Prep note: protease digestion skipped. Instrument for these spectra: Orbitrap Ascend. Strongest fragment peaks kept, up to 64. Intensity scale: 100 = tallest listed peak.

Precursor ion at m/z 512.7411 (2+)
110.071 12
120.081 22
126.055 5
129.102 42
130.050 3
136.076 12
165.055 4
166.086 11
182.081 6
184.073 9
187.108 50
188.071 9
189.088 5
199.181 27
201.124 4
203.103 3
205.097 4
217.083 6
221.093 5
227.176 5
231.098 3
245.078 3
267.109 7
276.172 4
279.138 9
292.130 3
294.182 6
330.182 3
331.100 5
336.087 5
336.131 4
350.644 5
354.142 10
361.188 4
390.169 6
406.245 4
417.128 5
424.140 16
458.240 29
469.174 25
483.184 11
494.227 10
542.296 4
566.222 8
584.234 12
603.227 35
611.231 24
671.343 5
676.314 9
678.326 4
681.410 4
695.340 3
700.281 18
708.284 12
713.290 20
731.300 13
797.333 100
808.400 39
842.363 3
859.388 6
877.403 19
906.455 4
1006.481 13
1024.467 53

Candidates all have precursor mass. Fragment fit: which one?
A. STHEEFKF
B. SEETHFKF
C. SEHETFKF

Pick C, SEHETFKF.

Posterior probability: 99%
Fragment matches:
808.400,y6
120.081,Imm-F
713.290,b6-18
731.300,b6
110.071,Imm-H
584.234,b5
166.086,y1
483.184,b4
354.142,b3
566.222,b5-18
217.083,b2
294.182,y2
859.388,b7
671.343,y5
189.088,a2
542.296,y4
336.131,b3-18
276.172,y2-18
842.363,b7-17